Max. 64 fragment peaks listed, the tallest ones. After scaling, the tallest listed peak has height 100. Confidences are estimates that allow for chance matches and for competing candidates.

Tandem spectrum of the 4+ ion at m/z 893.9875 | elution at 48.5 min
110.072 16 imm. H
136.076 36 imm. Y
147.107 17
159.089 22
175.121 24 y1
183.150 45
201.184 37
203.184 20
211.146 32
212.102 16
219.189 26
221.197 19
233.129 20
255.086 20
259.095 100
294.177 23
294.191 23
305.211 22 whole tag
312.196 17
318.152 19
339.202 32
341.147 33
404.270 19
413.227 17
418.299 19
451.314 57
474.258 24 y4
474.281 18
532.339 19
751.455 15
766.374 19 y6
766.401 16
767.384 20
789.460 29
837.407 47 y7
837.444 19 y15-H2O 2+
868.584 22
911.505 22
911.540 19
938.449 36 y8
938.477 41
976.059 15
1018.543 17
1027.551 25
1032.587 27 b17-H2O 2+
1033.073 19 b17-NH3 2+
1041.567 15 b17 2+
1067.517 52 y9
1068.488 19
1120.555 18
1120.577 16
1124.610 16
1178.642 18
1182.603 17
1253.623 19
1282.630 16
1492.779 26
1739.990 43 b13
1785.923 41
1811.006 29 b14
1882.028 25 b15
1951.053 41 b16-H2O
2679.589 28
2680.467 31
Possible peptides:
  LLAHK(+304.21)PQNLSFGEAASLPLTIETAYEGLER, 0.90
PTMs: an iTRAQ 8-plex tag on K5; Calculated mass: 3571.9193 Da; Mass error: +0.4 ppm; Bonds covered: 10 of 29; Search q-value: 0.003; Measured neutral mass: 3571.921 Da

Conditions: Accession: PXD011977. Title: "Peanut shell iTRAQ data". Taxonomy: Arachis hypogaea. Sample details: run type: fraction series; material: shell; extract: high-pH reversed-phase peptide fraction; itraq channels: mixed treatment conditions. The proteins underwent trypsin digestion. Note that the instrument was TripleTOF 5600.